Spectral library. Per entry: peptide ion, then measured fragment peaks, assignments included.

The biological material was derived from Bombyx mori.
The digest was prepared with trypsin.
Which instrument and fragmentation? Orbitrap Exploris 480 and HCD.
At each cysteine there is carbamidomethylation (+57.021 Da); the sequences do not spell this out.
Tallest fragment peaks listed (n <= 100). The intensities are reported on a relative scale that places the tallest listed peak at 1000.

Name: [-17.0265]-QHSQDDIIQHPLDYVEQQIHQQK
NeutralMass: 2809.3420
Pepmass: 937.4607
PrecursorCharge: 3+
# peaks
216.100 44, 221.105 624 = a2, 235.120 67, 248.116 39, 249.100 1000 = b2, 257.126 46, 257.162 57 = y2-H2O, 258.145 71 = y2-NH3
266.127 133, 275.173 82 = y2, 308.137 60 = a3, 318.122 48 = b3-H2O, 326.174 132 = int(PLD), 335.148 49 = int(HSQ-H2O), 336.132 341 = b3, 353.159 69 = int(HSQ)
379.214 73 = int(IQH), 385.222 110 = y3-H2O, 386.212 137, 403.233 87 = y3, 446.176 79 = b4-H2O, 463.237 46, 464.187 93 = b4, 489.238 48 = int(PLDY)
490.243 52, 540.293 235 = y4, 579.219 117 = b5, 593.774 44, 594.276 51, 653.377 71 = y5, 677.226 52 = b6-NH3, 694.247 276 = b6
695.249 290, 747.853 41, 748.352 52, 756.358 59, 756.860 89, 757.363 91, 765.398 40, 779.337 71 = a7
780.341 88, 807.330 169 = b7, 808.336 226, 813.925 83, 814.426 142, 838.393 50, 873.949 61, 874.447 92
875.438 44, 882.458 47, 882.959 64, 883.458 96, 883.949 74, 892.455 55, 893.458 73, 909.497 42 = y7
910.495 69, 920.420 98 = b8, 921.424 165, 927.122 46, 931.471 52, 932.789 108, 933.465 72, 939.419 373
939.942 42, 1003.527 46, 1004.031 67, 1021.519 39 = y8-NH3, 1022.521 41 = y8-NH3 M+1, 1031.475 47, 1038.538 74 = y8, 1039.543 138
1048.483 77 = b9, 1049.483 144, 1060.576 45, 1081.511 46, 1118.095 55, 1137.598 41 = y9, 1138.606 73, 1158.554 45
1175.608 69, 1176.104 112, 1186.541 70, 1187.542 79, 1225.621 48, 1231.127 44, 1240.127 51, 1274.646 40
1283.136 61, 1283.633 211 = y10-NH3, 1301.679 88, 1302.682 112, 1353.680 45, 1416.714 58, 1417.709 93, 1530.795 48
1610.836 49, 1626.852 145, 1627.850 293, 1765.912 50
Posterior probability: 0.99

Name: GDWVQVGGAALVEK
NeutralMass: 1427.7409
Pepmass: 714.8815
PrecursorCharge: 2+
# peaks
157.135 15, 158.094 20, 159.093 1000 = immonium W, 169.098 19, 169.135 15, 170.061 22, 173.057 15 = b2, 175.120 88
183.114 34, 185.166 24 = int(LV-CO), 186.089 19 = int(GGA), 186.125 24, 187.088 97, 200.105 15 = int(GAA), 200.141 32 = int(VQ-CO), 208.055 16
211.109 28, 213.161 16 = int(LV), 228.136 82 = int(VQ), 240.135 25, 242.079 14, 242.153 23, 247.146 28, 257.127 68 = int(GGAA)
258.158 62, 262.141 15, 276.157 80 = y2, 283.143 29, 284.104 23, 285.157 19 = int(QVG), 286.157 35 = int(WV), 301.118 19
302.115 27 = int(DW), 311.173 19, 313.192 15, 318.151 24, 322.189 29, 328.203 16, 331.142 17 = a3, 341.125 170 = b3-H2O
342.133 31, 342.216 47, 354.170 131, 356.195 48, 359.137 372 = b3, 370.211 101, 375.226 122 = y3, 383.157 15
396.191 61, 400.185 15, 412.200 42, 413.182 22, 414.217 32 = int(WVQ), 419.243 120, 424.258 30, 430.211 59 = a4
440.195 19 = b4-H2O, 441.211 18, 441.284 51, 458.205 93 = b4, 467.228 89, 468.224 19, 469.281 103, 477.279 25 = y10-H2O²⁺
484.253 21, 487.194 15, 488.312 73 = y4, 499.254 19, 527.335 61, 558.272 20 = a5, 559.351 62 = y5, 568.358 20
569.243 28 = b5-NH3, 580.313 47, 586.266 35 = b5, 597.344 32, 598.332 29, 630.391 24 = y6, 647.356 87, 679.379 23
685.340 27 = b6, 687.411 72 = y7, 696.432 25, 697.386 16, 700.383 23, 743.341 17, 744.431 402 = y8, 794.433 34
823.387 20, 825.456 14, 826.417 23, 843.500 239 = y9, 890.418 32, 953.549 45 = y10-H2O, 954.535 162 = y10-NH3, 971.559 184 = y10
998.570 51, 1009.524 47, 1070.631 58 = y11, 1074.605 25
Posterior probability: 0.99

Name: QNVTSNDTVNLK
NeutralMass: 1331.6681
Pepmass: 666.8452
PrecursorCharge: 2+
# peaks
139.088 93, 147.114 547 = y1, 151.052 98, 153.068 67, 157.135 61, 163.051 218, 171.078 72 = int(TS-H2O), 171.115 54
173.130 109 = int(VT-CO), 175.120 196, 178.054 76, 181.062 1000, 185.131 56, 185.167 61, 186.125 103 = int(NV-CO), 189.089 58 = int(TS)
197.105 86, 198.089 288, 200.140 76 = int(NL-CO), 201.089 51, 201.125 135 = int(VT), 209.057 86, 214.120 81 = int(NV), 215.116 49 = a2
216.100 63, 225.100 426 = b2-H2O, 226.083 440 = b2-NH3, 228.135 82 = int(NL), 235.147 62, 243.110 727 = b2, 244.096 152, 245.130 251
249.160 80, 260.198 324 = y2, 261.975 64, 273.125 161, 277.158 50, 280.131 286, 297.157 403 = int(NVT-H2O), 315.169 56 = int(NVT)
324.170 184 = b3-H2O, 325.152 215 = b3-NH3, 326.117 56, 338.184 85, 342.180 196 = b3, 344.126 134, 357.216 138 = y3-NH3, 359.033 52
374.242 506 = y3, 381.184 48, 387.169 78, 390.199 71, 391.165 50, 400.152 52, 407.156 130, 408.195 132
409.173 132, 412.188 49, 418.163 115 = int(TSND), 423.259 76, 426.201 229 = b4-NH3, 473.311 150 = y4, 499.224 52, 574.362 247 = y5
582.263 59, 589.345 72, 600.271 60, 618.279 53, 648.312 92, 648.828 49, 649.331 161, 657.841 244 = precursor-H2O²⁺
689.390 164 = y6, 702.350 58, 715.305 49, 718.396 96, 741.328 115 = b7-H2O, 744.367 52, 766.355 52, 786.415 62
803.432 277 = y7, 824.380 57, 828.392 54, 842.371 107 = b8-H2O, 845.413 65, 872.444 73, 873.435 99 = y8-NH3, 890.456 962 = y8
941.414 98, 942.442 64, 973.514 58, 974.487 103 = y9-NH3, 979.471 60, 980.453 49, 989.520 50, 991.514 841 = y9
1055.490 172 = b10-H2O, 1090.580 254 = y10, 1152.572 497, 1204.630 75 = y11
Posterior probability: 0.99

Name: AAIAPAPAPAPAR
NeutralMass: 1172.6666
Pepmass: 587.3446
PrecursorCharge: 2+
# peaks
129.067 41, 129.103 196, 130.087 130, 136.077 218, 141.103 148, 143.083 64 = b2, 143.119 25, 147.114 179
157.135 23, 158.094 42 = y1-NH3, 166.062 27, 169.098 261, 170.062 32, 175.120 190 = y1, 185.132 36, 185.166 112
190.099 30, 200.141 27, 201.124 20, 211.146 83, 213.162 20, 214.120 20, 216.099 34, 218.152 170
226.086 19, 228.174 19 = a3, 240.102 25, 240.138 69 = int(APA), 251.152 45, 253.095 133, 256.168 412 = b3, 256.656 20
282.186 22 = int(IAP), 284.162 26, 299.210 32 = a4, 305.163 67, 311.175 28, 322.189 103, 326.185 28 = y3-NH3, 327.206 69 = b4
333.178 24, 337.190 46 = int(APAP), 340.126 23, 340.201 160 = y7²⁺, 343.210 29 = y3, 350.221 78, 353.222 19 = int(AIAP), 357.152 23
366.179 22, 424.250 41 = y9²⁺, 435.277 35, 440.178 26, 451.177 60, 465.250 51, 468.186 21, 479.171 149
492.297 262, 494.280 24 = y5-NH3, 511.303 218 = y5, 549.255 37, 552.284 32, 569.315 49, 572.799 30, 581.318 64
582.342 44 = y6, 598.244 44, 603.331 60, 616.240 21, 620.357 104, 621.369 22, 626.240 48, 630.321 50
638.829 100, 662.359 32, 678.297 22, 679.394 404 = y7, 696.327 56, 711.851 30, 714.370 20, 720.360 102
727.289 25, 731.394 38, 748.422 29, 750.435 93 = y8, 760.349 19, 768.870 20, 777.382 53, 792.353 23
794.388 37, 830.464 28 = y9-NH3, 834.404 23, 842.306 34, 847.486 1000 = y9, 908.424 19, 918.524 129 = y10, 939.327 25
957.344 108, 962.450 28, 1005.515 21, 1006.505 31
Posterior probability: 0.99